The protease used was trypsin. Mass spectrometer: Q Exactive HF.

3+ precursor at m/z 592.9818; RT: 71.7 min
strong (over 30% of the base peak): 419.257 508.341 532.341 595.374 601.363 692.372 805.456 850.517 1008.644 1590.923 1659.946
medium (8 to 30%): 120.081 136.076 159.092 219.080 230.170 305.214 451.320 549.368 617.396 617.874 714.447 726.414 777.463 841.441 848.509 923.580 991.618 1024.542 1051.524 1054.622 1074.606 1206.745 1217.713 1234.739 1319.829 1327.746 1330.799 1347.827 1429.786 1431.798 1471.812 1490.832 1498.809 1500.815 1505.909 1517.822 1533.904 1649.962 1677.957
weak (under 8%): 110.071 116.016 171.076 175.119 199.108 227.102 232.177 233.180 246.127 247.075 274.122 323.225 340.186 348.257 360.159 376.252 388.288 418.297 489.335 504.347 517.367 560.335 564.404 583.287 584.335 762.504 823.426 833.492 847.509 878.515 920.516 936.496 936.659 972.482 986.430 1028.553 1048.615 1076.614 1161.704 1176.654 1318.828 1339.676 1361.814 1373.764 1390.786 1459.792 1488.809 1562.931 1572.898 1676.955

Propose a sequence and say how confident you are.
  [TMTpro]-NIC[Carbamidomethyl]LMDMSGK[TMTpro] (confidence 0.99)

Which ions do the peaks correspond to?
intact tag: 305.214
int(LMD): 360.159
b1: 419.257
y1: 451.320
a2: 504.347
y2: 508.341
b2: 532.341
y3: 595.374
b3: 692.372
y4: 726.414
a4: 777.463
b4: 805.456
y5-H2O: 823.426
y5: 841.441
b5: 936.496
y6: 972.482
b6: 1051.524